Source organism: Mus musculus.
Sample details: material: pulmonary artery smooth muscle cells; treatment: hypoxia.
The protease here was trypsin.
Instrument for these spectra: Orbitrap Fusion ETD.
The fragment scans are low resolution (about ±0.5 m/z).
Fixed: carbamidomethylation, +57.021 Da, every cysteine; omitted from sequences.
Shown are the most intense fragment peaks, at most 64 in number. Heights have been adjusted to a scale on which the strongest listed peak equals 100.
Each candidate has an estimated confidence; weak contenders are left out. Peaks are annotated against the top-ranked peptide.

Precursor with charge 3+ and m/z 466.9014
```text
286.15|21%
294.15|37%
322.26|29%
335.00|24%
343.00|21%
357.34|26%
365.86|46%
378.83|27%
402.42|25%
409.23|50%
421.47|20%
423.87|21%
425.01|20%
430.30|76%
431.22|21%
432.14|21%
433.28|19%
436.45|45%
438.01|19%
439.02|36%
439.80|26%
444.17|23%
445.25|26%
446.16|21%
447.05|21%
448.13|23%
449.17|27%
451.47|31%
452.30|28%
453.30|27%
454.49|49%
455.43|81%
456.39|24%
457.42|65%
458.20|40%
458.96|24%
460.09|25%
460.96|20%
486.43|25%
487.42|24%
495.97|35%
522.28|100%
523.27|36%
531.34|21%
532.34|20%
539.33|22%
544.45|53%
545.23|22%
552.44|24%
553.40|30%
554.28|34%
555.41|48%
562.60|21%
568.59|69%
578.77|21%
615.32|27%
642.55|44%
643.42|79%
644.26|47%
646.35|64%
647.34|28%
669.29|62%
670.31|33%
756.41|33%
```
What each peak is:
y2: 294.15
b5++: 322.26
b6++: 365.86
y6++: 378.83
y3: 409.23
b8++: 495.97
y4: 522.28
y4 isotope: 523.27
b9++: 553.40
y5: 669.29
y5 isotope: 670.31
y6: 756.41
Candidates, best first:
  KQEQESFLDFK [99%]
Modified residues: none
Calculated mass: 1397.6827 Da
Share of listed intensity explained: 23%
Cleavages seen: 5 of 10
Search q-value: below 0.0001
From protein: Cell cycle progression protein 1 (Ccpg1, Q640L3)
Protein positions: 265-275
Observed mass: 1397.682 Da
Residues whose order the peaks leave open: K1-E5, F10-K11